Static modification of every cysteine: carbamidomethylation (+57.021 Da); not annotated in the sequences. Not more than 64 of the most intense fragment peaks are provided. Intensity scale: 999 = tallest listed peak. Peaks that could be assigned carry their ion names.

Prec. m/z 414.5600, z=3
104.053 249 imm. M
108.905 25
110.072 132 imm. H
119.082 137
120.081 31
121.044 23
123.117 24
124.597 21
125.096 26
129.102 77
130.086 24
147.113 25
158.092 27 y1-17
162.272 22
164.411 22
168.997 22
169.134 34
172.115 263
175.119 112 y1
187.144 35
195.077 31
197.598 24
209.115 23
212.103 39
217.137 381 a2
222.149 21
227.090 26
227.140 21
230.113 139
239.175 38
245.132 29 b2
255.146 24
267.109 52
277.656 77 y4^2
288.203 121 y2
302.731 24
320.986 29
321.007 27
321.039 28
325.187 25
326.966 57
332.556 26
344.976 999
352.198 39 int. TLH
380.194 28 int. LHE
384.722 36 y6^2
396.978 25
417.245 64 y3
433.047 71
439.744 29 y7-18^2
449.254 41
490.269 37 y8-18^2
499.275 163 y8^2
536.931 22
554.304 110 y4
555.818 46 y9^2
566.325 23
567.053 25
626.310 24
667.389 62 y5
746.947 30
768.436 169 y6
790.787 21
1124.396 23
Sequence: MITQTLHELR
Reliability: 99%
Modifications: none
Calculated mass: 1240.6598 Da
Precursor error: -1.3 ppm
Backbone bonds with an ion: 8 of 9
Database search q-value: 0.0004
From protein: 3-ketoacyl-CoA thiolase (fadI, Q8XCN9)
Residues: 401-410
Observed mass: 1240.658 Da
Residues whose order the peaks leave open: T3-Q4

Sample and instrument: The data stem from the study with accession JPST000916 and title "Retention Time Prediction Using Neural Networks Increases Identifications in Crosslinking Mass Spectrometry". Sample species: Escherichia coli. Sample conditions: strain: K-12 BW25113; material: cell lysate (soluble high molecular weight proteome); treatment: crosslinked with disuccinimidyl suberate; extract: SEC fractions pooled, SCX and hSAX fractionation; fraction: SCX 18, hSAX 10. Proteins were proteolysed with trypsin. Data were collected on Q Exactive.